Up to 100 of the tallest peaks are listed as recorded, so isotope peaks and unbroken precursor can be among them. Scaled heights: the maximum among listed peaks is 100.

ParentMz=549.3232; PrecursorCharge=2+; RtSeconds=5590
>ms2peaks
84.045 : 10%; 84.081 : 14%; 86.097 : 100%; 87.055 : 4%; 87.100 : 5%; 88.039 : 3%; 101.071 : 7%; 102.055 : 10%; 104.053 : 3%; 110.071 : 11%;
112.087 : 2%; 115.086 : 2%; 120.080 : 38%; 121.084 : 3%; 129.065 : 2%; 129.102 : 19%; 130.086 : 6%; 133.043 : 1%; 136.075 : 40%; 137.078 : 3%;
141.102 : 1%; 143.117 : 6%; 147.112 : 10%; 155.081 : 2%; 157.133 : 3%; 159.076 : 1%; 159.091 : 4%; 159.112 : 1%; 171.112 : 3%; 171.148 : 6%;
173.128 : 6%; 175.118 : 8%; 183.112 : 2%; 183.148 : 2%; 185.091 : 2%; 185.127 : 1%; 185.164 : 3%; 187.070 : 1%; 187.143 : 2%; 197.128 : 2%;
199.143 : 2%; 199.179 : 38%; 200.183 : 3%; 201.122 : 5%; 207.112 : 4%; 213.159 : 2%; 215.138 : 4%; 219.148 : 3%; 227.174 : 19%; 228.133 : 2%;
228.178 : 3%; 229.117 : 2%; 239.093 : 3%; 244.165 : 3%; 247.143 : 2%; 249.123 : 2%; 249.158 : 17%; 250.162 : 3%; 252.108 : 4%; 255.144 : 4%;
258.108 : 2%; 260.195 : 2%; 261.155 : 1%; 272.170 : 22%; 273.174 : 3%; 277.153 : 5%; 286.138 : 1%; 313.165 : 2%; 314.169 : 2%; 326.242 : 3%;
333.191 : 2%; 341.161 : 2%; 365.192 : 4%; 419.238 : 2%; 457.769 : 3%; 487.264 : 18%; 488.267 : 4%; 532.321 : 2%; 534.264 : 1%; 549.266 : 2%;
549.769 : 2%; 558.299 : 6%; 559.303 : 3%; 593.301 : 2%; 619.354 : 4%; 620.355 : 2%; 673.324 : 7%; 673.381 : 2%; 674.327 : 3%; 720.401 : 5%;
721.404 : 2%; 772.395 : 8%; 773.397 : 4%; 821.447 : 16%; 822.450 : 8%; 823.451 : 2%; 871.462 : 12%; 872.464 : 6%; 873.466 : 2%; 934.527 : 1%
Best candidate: LIVVDAPGWK - 0.99
Molecular formula: C53H84N12O13
Monoisotopic mass: 1096.6281 Da
Mass error: +3.4 ppm
Share of listed intensity explained: 47%
Bond coverage: 7 of 9
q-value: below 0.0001
Measured neutral mass: 1096.632 Da
Fragment annotation: 147.112 -> y1 +K; 333.191 -> y2 +W; 487.264 -> y4 +PG; 558.299 -> y5 +A; 673.324 -> y6 +D; 772.395 -> y7 +V; 871.462 -> y8 +V; 227.174 -> b2 +LI; 326.242 -> b3 +V; 129.102 -> y1-H2O; 130.086 -> y1-NH3; 199.179 -> a2; 286.138 -> VDA internal; 314.169 -> VVD internal; 341.161 -> PGW internal; 84.081 -> imm. K-NH3; 86.097 -> imm. L/I; 88.039 -> imm. D; 159.091 -> imm. W; 87.100 -> imm. L/I iso1; 200.183 -> a2 iso1; 228.178 -> b2 iso1; 488.267 -> y4 iso1; 559.303 -> y5 iso1; 674.327 -> y6 iso1; 773.397 -> y7 iso1; 872.464 -> y8 iso1; 873.466 -> y8 iso2
Likely interfering peptide: YLTTSLFPR, charge 2, m/z 549.30; its peaks: 175.118 -> y1; 272.170 -> y2; 277.153 -> b2; 419.238 -> y3; 532.321 -> y4; 619.354 -> y5; 720.401 -> y6; 821.447 -> y7; 934.527 -> y8

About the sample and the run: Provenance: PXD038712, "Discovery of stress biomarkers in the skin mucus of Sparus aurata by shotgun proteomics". This one is from Sparus aurata. Recorded for this sample: material: skin mucus; treatment: hypoxia. enzyme=trypsin. Instrument | Q Exactive.